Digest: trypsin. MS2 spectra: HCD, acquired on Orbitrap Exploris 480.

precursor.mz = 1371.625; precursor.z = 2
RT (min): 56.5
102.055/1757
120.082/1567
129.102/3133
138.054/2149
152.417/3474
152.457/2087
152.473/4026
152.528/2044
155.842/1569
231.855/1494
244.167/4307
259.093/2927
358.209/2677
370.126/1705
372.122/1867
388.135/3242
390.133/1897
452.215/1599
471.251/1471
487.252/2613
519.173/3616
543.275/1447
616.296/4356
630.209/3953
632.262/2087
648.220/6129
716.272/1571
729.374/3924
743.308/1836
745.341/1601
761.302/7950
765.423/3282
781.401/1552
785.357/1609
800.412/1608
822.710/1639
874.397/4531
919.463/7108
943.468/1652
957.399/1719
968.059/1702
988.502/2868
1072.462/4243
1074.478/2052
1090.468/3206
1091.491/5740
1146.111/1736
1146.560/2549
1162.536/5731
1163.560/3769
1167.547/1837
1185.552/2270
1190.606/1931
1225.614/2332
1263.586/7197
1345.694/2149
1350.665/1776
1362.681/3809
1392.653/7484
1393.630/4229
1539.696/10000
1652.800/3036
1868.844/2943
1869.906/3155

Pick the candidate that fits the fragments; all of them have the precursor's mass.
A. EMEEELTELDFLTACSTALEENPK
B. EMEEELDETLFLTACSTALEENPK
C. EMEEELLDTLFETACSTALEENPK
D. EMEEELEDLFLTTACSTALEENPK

C. Series b and y, matched ions: 14 for A, 14 for B, 20 for C and 14 for D.

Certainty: very high, 99%
Assigned peaks:
* 102.055 = a1+
* 120.082 = immonium F
* 129.102 = y1-H2O+
* 244.167 = y2+
* 259.093 = internal EE
* 358.209 = y3+
* 370.126 = internal EEE-H2O
* 372.122 = b3-H2O+
* 388.135 = internal EEE
* 390.133 = b3+
* 487.252 = y4+
* 519.173 = b4+
* 616.296 = y5+
* 630.209 = b5-H2O+
* 648.220 = b5+
* 729.374 = y6+
* 761.302 = b6+
* 800.412 = y7+
* 874.397 = b7+
* 988.502 = y9+
* 1072.462 = b9-H2O+
* 1074.478 = y10-NH3+
* 1090.468 = b9+
* 1091.491 = y10+
* 1162.536 = y11+
* 1185.552 = b10-H2O+
* 1263.586 = y12+
* 1392.653 = y13+
* 1539.696 = y14+
* 1652.800 = y15+
* 1868.844 = y17+